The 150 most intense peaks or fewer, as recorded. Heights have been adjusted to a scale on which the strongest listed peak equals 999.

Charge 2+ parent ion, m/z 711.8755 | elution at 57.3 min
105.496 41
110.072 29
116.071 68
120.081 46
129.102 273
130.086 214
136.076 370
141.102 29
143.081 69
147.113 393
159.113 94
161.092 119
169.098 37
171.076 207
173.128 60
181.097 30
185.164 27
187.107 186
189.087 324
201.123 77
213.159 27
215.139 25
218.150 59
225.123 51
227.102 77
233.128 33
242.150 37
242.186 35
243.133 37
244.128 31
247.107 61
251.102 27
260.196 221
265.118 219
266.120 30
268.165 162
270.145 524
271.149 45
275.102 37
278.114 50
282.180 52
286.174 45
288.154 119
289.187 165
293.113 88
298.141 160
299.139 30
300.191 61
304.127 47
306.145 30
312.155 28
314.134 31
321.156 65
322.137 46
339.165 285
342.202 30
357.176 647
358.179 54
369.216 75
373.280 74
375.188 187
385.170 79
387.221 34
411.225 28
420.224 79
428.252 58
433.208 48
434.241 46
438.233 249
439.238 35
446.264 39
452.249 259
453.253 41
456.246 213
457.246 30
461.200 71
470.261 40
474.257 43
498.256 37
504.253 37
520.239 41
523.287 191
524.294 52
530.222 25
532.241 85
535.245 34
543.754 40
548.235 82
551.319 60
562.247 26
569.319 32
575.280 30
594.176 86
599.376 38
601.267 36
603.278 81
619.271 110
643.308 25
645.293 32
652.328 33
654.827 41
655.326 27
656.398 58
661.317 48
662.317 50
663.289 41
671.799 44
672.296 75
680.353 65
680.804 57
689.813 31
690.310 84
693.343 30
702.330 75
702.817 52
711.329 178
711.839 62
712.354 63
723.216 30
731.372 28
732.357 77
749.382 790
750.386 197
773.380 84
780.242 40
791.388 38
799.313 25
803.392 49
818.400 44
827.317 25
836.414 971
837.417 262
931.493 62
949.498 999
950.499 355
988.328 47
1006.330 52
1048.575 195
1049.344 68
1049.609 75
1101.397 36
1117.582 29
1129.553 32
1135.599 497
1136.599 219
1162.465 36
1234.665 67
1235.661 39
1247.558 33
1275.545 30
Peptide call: STVSVLSPEAYAAK [secure, 99%]
Chemical formula: C63H103N15O22
Explained intensity: 68%
Backbone bonds with an ion: 12 of 13
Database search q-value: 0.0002
From protein: Large ribosomal subunit protein bL27 (rpmA, D8DYJ3)
Species: Segatella baroniae
Observed mass: 1421.736 Da
Assigned peaks:
m/z 129.102: y1-18
m/z 130.086: y1-17
m/z 136.076: imm. Y
m/z 143.081: internal-AA
m/z 147.113: y1
m/z 159.113: internal-VS-28
m/z 161.092: a2
m/z 169.098: internal-VS-18
m/z 171.076: b2-18
m/z 185.164: internal-VL-28
m/z 187.107: internal-VS
m/z 189.087: b2
m/z 201.123: y2-17
m/z 213.159: internal-VL
m/z 218.150: y2
m/z 227.102: internal-PE
m/z 268.165: internal-VSV-18
m/z 270.145: b3-18
m/z 271.149: b3-18+i
m/z 282.180: internal-SVL-18
m/z 286.174: internal-VSV
m/z 288.154: b3
m/z 289.187: y3
m/z 298.141: internal-PEA
m/z 300.191: internal-SVL
m/z 306.145: internal-AYA
m/z 314.134: internal-SPE
m/z 357.176: b4-18
m/z 358.179: b4-18+i
m/z 375.188: b4
m/z 385.170: internal-SPEA
m/z 387.221: internal-TVSV
m/z 434.241: y4-18
m/z 446.264: a5
m/z 452.249: y4
m/z 453.253: y4+i
m/z 456.246: b5-18
m/z 457.246: b5-18+i
m/z 461.200: internal-PEAY
m/z 474.257: b5
m/z 523.287: y5
m/z 524.294: y5+i
m/z 532.241: internal-PEAYA
m/z 603.278: internal-PEAYAA
m/z 652.328: y6
m/z 731.372: y7-18
m/z 732.357: y7-17
m/z 749.382: y7
m/z 750.386: y7+i
m/z 818.400: y8-18
m/z 836.414: y8
m/z 837.417: y8+i
m/z 931.493: y9-18
m/z 949.498: y9
m/z 950.499: y9+i
m/z 1048.575: y10
m/z 1117.582: y11-18
m/z 1135.599: y11
m/z 1136.599: y11+i
m/z 1234.665: y12
m/z 1235.661: y12+i

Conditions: The analysed material came from Segatella baroniae B14. Recorded for this sample: strain: B14; material: cells; medium: M2-B. The digesting enzyme was trypsin. For these measurements the instrument was Q Exactive HF and fragmentation was done by HCD.